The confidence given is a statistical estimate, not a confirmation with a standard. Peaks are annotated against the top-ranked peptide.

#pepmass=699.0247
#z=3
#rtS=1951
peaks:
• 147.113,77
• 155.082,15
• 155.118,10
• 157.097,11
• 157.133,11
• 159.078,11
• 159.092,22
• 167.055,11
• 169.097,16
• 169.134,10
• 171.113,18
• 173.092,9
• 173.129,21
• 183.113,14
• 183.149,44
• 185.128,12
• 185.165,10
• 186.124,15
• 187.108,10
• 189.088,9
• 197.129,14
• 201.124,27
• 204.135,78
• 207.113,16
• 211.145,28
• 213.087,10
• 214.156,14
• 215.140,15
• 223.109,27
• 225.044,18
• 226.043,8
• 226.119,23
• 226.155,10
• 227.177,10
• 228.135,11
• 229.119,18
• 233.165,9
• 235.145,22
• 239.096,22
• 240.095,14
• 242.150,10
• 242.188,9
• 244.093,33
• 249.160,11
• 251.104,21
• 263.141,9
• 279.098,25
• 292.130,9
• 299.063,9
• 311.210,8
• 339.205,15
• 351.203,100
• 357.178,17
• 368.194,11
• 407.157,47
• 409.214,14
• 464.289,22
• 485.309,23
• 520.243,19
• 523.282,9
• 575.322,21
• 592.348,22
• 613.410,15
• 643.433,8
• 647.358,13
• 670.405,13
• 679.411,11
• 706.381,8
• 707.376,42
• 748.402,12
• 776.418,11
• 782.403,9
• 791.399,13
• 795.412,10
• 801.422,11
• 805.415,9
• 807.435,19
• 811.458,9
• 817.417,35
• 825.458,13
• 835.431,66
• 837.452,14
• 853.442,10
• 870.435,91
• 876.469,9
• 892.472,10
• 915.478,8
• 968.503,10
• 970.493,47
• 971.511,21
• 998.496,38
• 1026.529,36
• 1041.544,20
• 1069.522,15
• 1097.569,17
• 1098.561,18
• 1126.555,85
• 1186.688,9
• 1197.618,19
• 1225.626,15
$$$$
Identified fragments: 147.113 = y1 | 157.097 = internal-GV | 186.124 = y2-H2O | 187.108 = y2-NH3 | 189.088 = internal-TS | 201.124 = a2 | 204.135 = y2 | 214.156 = internal-QI-CO | 223.109 = internal-SY-CO | 228.135 = internal-AGV | 229.119 = b2 | 235.145 = internal-VY-CO | 242.150 = internal-QI | 244.093 = internal-DQ | 251.104 = internal-SY | 263.141 = internal-VY | 279.098 = internal-YD | 292.130 = internal-YAG | 351.203 = y3 | 357.178 = internal-DQI | 368.194 = b3-NH3 | 407.157 = internal-YDQ | 409.214 = b7-H2O++ | 464.289 = y4 | 520.243 = internal-YDQI | 575.322 = y5-NH3 | 592.348 = y5 | 647.358 = b5 | 707.376 = y6 | 748.402 = b6 | 807.435 = a7 | 817.417 = b7-H2O | 835.431 = b7 | 870.435 = y7 | 998.496 = b8 | 1026.529 = y9 | 1097.569 = y10 | 1098.561 = a10 | 1126.555 = b10 | 1225.626 = b11
Possible peptides:
#1 VERVYTSYAGVYDQIFGK (99%)
Mods: none
Chemical formula: C97H143N23O29
Monoisotopic mass: 2094.0422 Da
Precursor error: +4.8 ppm
Bond coverage: 14 of 17
Precursor neutral mass: 2094.052 Da
Order taken from the database: V1-E2, R3-Y5

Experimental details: Organism: Nitrospira moscoviensis. Sample conditions: strain: M-1; genome: NZ_CP011801.1; material: cells; medium: NOB mineral salts medium with nitrite; setting: membrane bioreactor, steady state; extract: membrane protein fraction (DDM solubilised). The enzyme used for digestion was trypsin. Run on Q Exactive.